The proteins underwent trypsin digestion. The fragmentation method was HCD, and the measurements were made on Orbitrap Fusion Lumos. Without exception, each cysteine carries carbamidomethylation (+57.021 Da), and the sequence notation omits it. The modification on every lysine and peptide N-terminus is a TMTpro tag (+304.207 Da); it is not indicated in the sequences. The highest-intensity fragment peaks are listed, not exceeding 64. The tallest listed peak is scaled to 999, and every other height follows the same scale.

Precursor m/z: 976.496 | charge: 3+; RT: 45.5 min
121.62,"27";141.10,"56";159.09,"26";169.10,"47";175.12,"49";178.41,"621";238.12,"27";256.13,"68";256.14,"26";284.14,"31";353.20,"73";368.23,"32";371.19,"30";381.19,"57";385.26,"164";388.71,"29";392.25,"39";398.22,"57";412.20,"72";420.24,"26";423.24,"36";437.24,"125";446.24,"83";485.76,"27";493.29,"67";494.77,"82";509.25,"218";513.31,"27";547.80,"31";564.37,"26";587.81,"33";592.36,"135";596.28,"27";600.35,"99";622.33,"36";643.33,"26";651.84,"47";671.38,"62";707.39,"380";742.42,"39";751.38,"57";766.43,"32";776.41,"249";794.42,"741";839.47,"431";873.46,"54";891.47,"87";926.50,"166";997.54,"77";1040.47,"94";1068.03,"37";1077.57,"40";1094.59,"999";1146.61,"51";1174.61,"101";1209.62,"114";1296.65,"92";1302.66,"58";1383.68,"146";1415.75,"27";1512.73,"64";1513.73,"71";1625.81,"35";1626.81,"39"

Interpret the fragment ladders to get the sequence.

The precursor ion at m/z 976.496 carries charge 3+, so its neutral mass is 2926.466 Da.

Beginning at water plus a proton (19.018), read the y ions from the C-terminus:
y1 175.12: +156.10 = R
y3 385.26: +210.14 = a gap consistent with L/I + P
y4 513.31: +128.05 = Q
y5 600.35: +87.04 = S
y6 671.38: +71.03 = A
y7 742.42: +71.04 = A
y8 839.47: +97.05 = P
y9 926.50: +87.03 = S
y10 997.54: +71.04 = A
y11 1094.59: +97.05 = P
y12 1209.62: +115.03 = D
y13 1296.65: +87.03 = S
y14 1383.68: +87.03 = S
y15 1512.73: +129.05 = E
y16 1625.81: +113.08 = L/I
From the last y ion up to MH+: 1301.66 = a stretch of undetermined residues

Beginning at a proton (1.007), read the b ions from the N-terminus:
b1 392.25: +391.24 = S with the terminal +304.21
b2 493.29: +101.04 = T
b3 592.36: +99.07 = V
b4 707.39: +115.03 = D
b5 794.42: +87.03 = S
b6 891.47: +97.05 = P
b8 1174.61: +283.14 = a gap consistent with P + W
b9 1302.66: +128.05 = Q
b10 1415.75: +113.09 = L/I

So far the sequence reads STVDSP[283.14]QLESSDPASPAASQ[210.14]R, with masses in place of the unread parts. L is written for L/I.

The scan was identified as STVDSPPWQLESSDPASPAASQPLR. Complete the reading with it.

- PW: calculated 283.132, observed 283.14
- PL: calculated 210.137, observed 210.14
The whole peptide comes to 2926.463 Da, against 2926.466 measured.

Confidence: very high, 99%
Labelled peaks: 141.10 (int PA-28), 159.09 (imm W), 169.10 (int PA), 175.12 (y1), 238.12 (int PAS-18), 256.13 (int PAS), 256.14 (int PW-28), 284.14 (int PW), 368.23 (y3-17), 371.19 (int QLE), 381.19 (int PPW), 385.26 (y3), 392.25 (b1), 412.20 (int PWQ), 420.24 (y8(2+)), 493.29 (b2), 509.25 (int PPWQ), 513.31 (y4), 547.80 (y11(2+)), 564.37 (a3), 592.36 (b3), 600.35 (y5), 622.33 (int PPWQL), 671.38 (y6), 707.39 (b4), 742.42 (y7), 751.38 (int PPWQLE), 766.43 (a5), 776.41 (b5-18), 794.42 (b5), 839.47 (y8), 873.46 (b6-18), 891.47 (b6), 926.50 (y9), 997.54 (y10), 1077.57 (y11-17), 1094.59 (y11), 1146.61 (a8), 1174.61 (b8), 1209.62 (y12), 1296.65 (y13), 1302.66 (b9), 1383.68 (y14), 1415.75 (b10), 1512.73 (y15), 1513.73 (y15+i), 1625.81 (y16), 1626.81 (y16+i)